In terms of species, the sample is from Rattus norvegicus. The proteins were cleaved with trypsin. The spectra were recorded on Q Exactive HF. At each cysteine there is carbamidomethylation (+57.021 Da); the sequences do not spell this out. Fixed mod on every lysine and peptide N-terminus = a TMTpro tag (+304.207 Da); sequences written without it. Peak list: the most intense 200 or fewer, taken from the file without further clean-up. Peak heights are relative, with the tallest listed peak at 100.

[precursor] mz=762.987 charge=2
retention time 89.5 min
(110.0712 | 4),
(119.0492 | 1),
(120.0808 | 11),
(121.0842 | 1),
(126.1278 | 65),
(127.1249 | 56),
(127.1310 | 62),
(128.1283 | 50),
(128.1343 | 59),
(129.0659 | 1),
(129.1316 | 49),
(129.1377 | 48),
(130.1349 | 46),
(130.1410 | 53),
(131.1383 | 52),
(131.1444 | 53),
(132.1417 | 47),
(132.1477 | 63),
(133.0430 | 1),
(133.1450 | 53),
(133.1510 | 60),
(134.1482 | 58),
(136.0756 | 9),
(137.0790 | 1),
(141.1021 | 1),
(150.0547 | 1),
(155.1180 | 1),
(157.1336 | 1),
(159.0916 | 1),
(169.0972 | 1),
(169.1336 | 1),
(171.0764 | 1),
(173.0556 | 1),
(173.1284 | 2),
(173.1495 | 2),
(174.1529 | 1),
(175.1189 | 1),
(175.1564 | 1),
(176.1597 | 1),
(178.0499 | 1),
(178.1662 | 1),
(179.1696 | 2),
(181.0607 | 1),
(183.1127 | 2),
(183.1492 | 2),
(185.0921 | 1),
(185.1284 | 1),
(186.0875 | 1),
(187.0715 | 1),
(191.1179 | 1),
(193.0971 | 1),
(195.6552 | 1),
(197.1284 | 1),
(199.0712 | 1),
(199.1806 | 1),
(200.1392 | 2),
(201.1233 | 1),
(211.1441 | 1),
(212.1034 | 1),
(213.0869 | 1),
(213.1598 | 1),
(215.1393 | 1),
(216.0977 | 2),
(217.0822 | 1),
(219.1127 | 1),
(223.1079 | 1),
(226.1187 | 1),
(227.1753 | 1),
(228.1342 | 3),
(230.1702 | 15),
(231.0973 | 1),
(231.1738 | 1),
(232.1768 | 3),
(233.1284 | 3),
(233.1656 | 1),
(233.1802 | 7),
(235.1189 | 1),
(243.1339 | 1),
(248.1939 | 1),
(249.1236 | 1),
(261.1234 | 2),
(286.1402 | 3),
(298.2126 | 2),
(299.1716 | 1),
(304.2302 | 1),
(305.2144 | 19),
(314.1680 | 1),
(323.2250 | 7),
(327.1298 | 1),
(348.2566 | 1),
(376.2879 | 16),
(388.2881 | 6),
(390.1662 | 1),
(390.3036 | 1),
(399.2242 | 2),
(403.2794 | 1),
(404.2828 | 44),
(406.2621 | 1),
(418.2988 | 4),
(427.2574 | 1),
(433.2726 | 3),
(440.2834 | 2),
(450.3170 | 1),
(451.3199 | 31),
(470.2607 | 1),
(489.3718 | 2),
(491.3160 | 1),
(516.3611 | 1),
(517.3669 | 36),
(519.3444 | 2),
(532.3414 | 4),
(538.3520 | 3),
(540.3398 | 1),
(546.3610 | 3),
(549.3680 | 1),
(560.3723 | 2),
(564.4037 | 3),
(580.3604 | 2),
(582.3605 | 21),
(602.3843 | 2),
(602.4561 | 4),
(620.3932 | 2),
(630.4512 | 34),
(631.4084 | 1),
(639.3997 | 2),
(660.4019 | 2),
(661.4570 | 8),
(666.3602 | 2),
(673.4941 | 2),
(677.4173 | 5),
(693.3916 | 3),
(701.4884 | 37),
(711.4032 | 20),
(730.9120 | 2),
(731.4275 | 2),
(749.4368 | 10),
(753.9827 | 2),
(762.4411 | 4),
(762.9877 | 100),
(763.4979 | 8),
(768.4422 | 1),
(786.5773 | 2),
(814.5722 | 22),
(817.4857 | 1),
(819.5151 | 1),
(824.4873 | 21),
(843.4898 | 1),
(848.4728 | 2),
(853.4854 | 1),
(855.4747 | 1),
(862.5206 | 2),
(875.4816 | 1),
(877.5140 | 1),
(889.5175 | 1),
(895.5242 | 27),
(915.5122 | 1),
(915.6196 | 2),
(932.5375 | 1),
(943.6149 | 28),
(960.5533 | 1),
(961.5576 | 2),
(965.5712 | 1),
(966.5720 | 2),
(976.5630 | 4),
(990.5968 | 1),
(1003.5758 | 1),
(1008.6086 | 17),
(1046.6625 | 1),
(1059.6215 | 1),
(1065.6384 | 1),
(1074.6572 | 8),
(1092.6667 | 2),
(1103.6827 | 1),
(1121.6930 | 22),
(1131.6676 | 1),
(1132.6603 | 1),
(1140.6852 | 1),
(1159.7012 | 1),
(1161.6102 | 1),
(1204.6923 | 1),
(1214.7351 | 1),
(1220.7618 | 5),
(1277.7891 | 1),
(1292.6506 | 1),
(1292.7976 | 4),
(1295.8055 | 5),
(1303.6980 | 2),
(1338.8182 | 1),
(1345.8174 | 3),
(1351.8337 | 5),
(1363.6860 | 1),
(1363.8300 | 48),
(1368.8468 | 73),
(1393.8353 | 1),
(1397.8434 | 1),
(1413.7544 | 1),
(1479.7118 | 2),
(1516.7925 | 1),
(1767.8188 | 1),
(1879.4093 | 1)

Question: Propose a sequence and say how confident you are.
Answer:
* VLLALEMK: high

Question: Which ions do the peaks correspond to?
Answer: [(126.1278, "reporter ion"), (127.1249, "reporter ion"), (127.1310, "reporter ion"), (128.1283, "reporter ion"), (128.1343, "reporter ion"), (129.1316, "reporter ion"), (129.1377, "reporter ion"), (130.1349, "reporter ion"), (130.1410, "reporter ion"), (131.1383, "reporter ion"), (131.1444, "reporter ion"), (132.1417, "reporter ion"), (132.1477, "reporter ion"), (133.1450, "reporter ion"), (133.1510, "reporter ion"), (134.1482, "reporter ion"), (157.1336, "LA-CO internal"), (185.1284, "LA internal"), (199.1806, "LL-CO internal"), (215.1393, "LE-CO internal"), (227.1753, "LL internal"), (243.1339, "LE internal"), (298.2126, "LLA internal"), (305.2144, "whole tag"), (376.2879, "a1"), (404.2828, "b1"), (427.2574, "LALE internal"), (451.3199, "y1"), (489.3718, "a2"), (517.3669, "b2"), (582.3605, "y2"), (602.4561, "a3"), (630.4512, "b3"), (673.4941, "a4"), (693.3916, "y3-H2O"), (701.4884, "b4"), (711.4032, "y3"), (753.9827, "p-H2O^2"), (762.9877, "p^2"), (786.5773, "a5"), (814.5722, "b5"), (824.4873, "y4"), (877.5140, "y5-H2O"), (895.5242, "y5"), (915.6196, "a6"), (943.6149, "b6"), (990.5968, "y6-H2O"), (1008.6086, "y6"), (1046.6625, "a7"), (1074.6572, "b7"), (1103.6827, "y7-H2O"), (1121.6930, "y7")]

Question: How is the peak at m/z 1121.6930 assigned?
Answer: Assignment for m/z 1121.6930: y7, i.e. the last 7 residues (LLALEMK), charge 1+.

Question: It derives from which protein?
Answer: ATP-binding cassette, subfamily A (ABC1), member 8a (Abca8a, D3ZCF8), residues 604 to 611.